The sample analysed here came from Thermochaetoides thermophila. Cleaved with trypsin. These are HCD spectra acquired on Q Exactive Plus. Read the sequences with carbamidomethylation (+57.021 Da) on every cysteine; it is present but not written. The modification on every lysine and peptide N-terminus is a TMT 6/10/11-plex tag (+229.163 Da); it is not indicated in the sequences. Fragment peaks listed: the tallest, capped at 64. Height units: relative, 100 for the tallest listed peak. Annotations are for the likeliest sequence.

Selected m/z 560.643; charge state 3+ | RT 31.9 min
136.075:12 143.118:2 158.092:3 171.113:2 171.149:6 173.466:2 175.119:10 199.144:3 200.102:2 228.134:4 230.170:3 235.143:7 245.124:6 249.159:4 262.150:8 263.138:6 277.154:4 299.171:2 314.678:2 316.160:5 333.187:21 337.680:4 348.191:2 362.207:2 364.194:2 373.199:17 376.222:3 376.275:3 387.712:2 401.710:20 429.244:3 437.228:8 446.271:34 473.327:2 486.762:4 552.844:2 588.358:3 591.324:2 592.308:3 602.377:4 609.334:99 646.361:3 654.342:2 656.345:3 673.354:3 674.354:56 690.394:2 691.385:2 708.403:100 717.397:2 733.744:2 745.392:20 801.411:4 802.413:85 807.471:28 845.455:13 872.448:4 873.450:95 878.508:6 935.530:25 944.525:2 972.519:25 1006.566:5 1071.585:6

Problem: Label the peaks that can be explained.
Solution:
136.075  imm(Y)
143.118  int AV-CO
158.092  y1-NH3
171.113  int AV
171.149  int VV-CO
175.119  y1
199.144  int VV
200.102  int AGA
228.134  int GAV
230.170  tag ion
235.143  int VY-CO
245.124  y2-NH3
249.159  int YL-CO
262.150  y2
263.138  int VY
277.154  int YL
299.171  int AGAV
316.160  y3-NH3
333.187  y3
348.191  int YLA
362.207  int VVY
376.222  int VYL
429.244  y4-NH3
446.271  y4
591.324  y5-H2O
592.308  y5-NH3
609.334  y5
646.361  a4
656.345  b4-H2O
673.354  y13-H2O++
674.354  b4
690.394  y6-H2O
708.403  y6
717.397  a5
745.392  b5
802.413  b6
807.471  y7
845.455  a7
873.450  b7
878.508  y8
935.530  y9
944.525  a8
972.519  b8
1006.566  y10
1071.585  b9

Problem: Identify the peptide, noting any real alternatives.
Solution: SEDIAGAVVYLASR
Match probability: 0.99
Alternatives: none in contention

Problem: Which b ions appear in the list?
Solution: b4, b5, b6, b7, b8 and b9.

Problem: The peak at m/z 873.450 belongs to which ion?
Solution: Ion: b7. m/z: 873.450. Corresponds to the first 7 residues (SEDIAGA), charge 1+.

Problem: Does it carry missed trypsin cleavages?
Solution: None.

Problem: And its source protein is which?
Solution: Reductase-like protein (CTHT_0068090, G0SGZ3, Chaetomium thermophilum), residues 243 to 256.